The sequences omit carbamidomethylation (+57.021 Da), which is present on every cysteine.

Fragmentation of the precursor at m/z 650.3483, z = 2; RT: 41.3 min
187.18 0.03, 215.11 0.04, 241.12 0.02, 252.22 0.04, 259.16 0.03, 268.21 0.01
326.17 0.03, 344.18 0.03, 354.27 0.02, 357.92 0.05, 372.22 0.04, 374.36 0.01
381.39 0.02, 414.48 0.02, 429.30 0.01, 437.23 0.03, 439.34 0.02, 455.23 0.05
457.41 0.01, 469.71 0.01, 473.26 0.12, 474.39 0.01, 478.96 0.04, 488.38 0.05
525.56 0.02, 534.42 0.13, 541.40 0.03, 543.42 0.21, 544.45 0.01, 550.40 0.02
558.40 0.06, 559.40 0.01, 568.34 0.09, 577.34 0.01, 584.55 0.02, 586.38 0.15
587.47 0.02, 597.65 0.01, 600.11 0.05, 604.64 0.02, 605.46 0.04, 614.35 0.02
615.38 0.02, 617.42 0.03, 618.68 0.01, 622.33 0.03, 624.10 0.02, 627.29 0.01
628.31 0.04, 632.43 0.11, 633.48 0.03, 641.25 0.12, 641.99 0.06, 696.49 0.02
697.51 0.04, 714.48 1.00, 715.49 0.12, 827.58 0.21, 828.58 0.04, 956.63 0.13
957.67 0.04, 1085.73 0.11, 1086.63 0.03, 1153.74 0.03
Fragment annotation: 374.36 (y3); 488.38 (y4); 617.42 (y5); 714.48 (y6); 357.92 (y6^2); 827.58 (y7); 956.63 (y8); 478.96 (y8^2); 1085.73 (y9); 543.42 (y9^2); 600.11 (y10^2); 215.11 (b2); 344.18 (b3); 473.26 (b4); 586.38 (b5); 1153.74 (b10); 696.49 (y6-H2O); 697.51 (y6-NH3); 534.42 (y9-H2O^2); 326.17 (b3-H2O); 455.23 (b4-H2O); 568.34 (b5-H2O); 187.18 (a2); 558.40 (a5); 641.25 (parent-H2O^2); 474.39 (b4+i); 587.47 (b5+i); 715.49 (y6+i); 828.58 (y7+i); 957.67 (y8+i); 1086.63 (y9+i)
Putative peptide: TLEELPENARK
Certainty: 0.99
Theoretical neutral mass: 1298.6830 Da
Backbone bonds with an ion: 9 of 10
Protein match: Adenylosuccinate synthetase (purA, P65884)

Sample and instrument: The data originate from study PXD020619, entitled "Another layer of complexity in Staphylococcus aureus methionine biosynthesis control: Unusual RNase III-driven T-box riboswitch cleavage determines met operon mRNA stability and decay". Material from Staphylococcus aureus subsp. aureus str. Newman was analysed. The enzyme used for digestion was trypsin. Tandem mass spectra were obtained by CID. Fragment m/z values are accurate only to about 0.5.